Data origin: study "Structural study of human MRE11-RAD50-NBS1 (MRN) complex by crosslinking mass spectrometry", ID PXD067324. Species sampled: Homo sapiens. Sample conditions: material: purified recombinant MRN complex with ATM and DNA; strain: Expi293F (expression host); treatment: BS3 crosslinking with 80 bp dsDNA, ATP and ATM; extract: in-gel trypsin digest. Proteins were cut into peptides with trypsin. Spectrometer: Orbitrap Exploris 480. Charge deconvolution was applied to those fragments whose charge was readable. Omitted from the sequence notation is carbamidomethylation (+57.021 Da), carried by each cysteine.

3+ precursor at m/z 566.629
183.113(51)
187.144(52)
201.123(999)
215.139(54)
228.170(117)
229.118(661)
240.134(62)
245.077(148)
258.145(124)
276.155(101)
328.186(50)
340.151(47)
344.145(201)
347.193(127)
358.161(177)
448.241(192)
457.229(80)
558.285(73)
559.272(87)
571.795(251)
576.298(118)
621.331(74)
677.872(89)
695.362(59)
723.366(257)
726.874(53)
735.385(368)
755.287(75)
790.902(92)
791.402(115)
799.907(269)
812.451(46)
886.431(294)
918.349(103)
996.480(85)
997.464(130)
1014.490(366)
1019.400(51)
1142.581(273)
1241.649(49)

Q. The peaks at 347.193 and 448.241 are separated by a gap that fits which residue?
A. Subtraction gives 101.048, which matches the residue mass of threonine (T) (101.048).

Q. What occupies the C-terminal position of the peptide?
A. Lysine (K).

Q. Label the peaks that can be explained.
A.
  201.123 a2
  228.170 internal VK
  229.118 b2
  245.077 internal ED
  258.145 y2-H2O
  276.155 y2
  328.186 internal DLV
  340.151 internal EDL-H2O
  344.145 b3
  347.193 y3
  358.161 internal EDL
  448.241 y4
  457.229 b4
  558.285 y5-H2O
  559.272 y5-NH3
  571.795 y9(2+)
  576.298 y5
  621.331 y10(2+)
  677.872 y11(2+)
  723.366 y6
  726.874 y12-NH3(2+)
  735.385 y12(2+)
  790.902 y13-H2O(2+)
  791.402 y13-H2O(2+)+i
  799.907 y13(2+)
  812.451 b7
  886.431 y7
  996.480 y8-H2O
  997.464 y8-NH3
  1014.490 y8
  1142.581 y9
  1241.649 y10

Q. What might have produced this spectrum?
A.
1. VEDLVKQYFQTAEK	0.99

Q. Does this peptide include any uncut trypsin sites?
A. The enzyme failed to cut after K6, giving a count of 1.